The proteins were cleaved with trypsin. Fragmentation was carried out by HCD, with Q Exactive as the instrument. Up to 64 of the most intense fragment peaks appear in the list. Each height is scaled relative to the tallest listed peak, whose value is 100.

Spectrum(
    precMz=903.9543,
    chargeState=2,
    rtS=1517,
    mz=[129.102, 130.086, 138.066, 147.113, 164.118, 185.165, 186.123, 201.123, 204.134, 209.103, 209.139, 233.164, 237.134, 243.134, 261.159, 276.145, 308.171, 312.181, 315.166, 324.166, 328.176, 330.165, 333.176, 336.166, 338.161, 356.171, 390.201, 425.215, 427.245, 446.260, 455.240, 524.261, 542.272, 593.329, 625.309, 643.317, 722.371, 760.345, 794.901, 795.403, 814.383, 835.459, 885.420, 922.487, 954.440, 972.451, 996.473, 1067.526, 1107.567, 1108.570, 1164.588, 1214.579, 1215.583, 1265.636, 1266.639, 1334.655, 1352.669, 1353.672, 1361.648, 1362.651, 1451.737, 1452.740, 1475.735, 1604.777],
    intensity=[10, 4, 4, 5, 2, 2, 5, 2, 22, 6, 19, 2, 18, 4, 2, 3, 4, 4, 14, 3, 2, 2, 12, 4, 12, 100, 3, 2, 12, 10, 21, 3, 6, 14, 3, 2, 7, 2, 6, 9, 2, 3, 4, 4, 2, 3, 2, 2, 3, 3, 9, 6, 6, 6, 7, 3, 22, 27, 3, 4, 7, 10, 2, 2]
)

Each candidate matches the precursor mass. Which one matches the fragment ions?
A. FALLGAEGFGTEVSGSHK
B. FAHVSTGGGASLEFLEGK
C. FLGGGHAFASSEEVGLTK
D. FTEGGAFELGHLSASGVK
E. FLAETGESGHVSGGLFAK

Answer: B
The matched b and y ions number 4 for A, 23 for B, 2 for C, 1 for D and 4 for E.

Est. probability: 99%
Peaks accounted for: 129.102 y1-H2O, 130.086 y1-NH3, 147.113 y1, 186.123 y2-H2O, 201.123 internal-SL, 204.134 y2, 209.103 internal-AH, 209.139 internal-HV-CO, 233.164 internal-FL-CO, 237.134 internal-HV, 243.134 internal-LE, 261.159 internal-FL, 308.171 internal-AHV, 315.166 y3-H2O, 324.166 internal-HVS, 328.176 a3, 330.165 internal-SLE, 333.176 y3, 338.161 b3-H2O, 356.171 b3, 390.201 internal-LEF, 425.215 internal-HVST, 427.245 a4, 446.260 y4, 455.240 b4, 524.261 b5-H2O, 542.272 b5, 593.329 y5, 625.309 b6-H2O, 643.317 b6, 722.371 y6, 794.901 y16++, 795.403 y16++ isotope, 814.383 b9, 835.459 y7, 885.420 b10, 922.487 y8, 954.440 b11-H2O, 972.451 b11, 1067.526 b12-H2O, 1107.567 y11, 1108.570 y11 isotope, 1164.588 y12, 1214.579 b13, 1215.583 b13 isotope, 1265.636 y13, 1266.639 y13 isotope, 1334.655 y14-H2O, 1352.669 y14, 1353.672 y14 isotope, 1361.648 b14, 1362.651 b14 isotope, 1451.737 y15, 1452.740 y15 isotope